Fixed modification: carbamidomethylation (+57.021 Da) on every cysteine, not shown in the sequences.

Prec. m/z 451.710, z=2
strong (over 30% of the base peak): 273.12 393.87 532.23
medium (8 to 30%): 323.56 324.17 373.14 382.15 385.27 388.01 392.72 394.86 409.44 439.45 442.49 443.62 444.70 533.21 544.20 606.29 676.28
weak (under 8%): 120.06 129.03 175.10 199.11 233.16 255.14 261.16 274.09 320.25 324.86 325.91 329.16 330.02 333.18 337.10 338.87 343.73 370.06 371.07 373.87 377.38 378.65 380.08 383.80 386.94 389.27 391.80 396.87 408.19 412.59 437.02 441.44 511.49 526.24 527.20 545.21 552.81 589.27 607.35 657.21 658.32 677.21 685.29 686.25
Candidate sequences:
* FLRDGS(+79.97)K (99%)
Modifications: phosphorylation on S6
Molecular formula: C36H60N11O14P
From protein: Tyrosine-protein kinase HCK (Hck, P08103)
Residues: 29-35
Observed mass: 901.405 Da
Assignments: 532.23 = b(4), 273.12 = y(3)-H3PO4, 533.21 = b(4) 13C, 388.01 = y(4)-H3PO4, 544.20 = y(5)-H3PO4, 233.16 = a(2), 589.27 = b(5), 658.32 = b(6)-H3PO4, 371.07 = y(3), 545.21 = y(5)-H3PO4 13C, 261.16 = b(2), 389.27 = a(3)

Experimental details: Sample origin: Mus musculus. Experimental condition: strain: JAWS II; extract: TiO2 phosphopeptide enrichment. Run on LTQ Orbitrap Elite. MS2 resolution: low (0.5 m/z tolerance).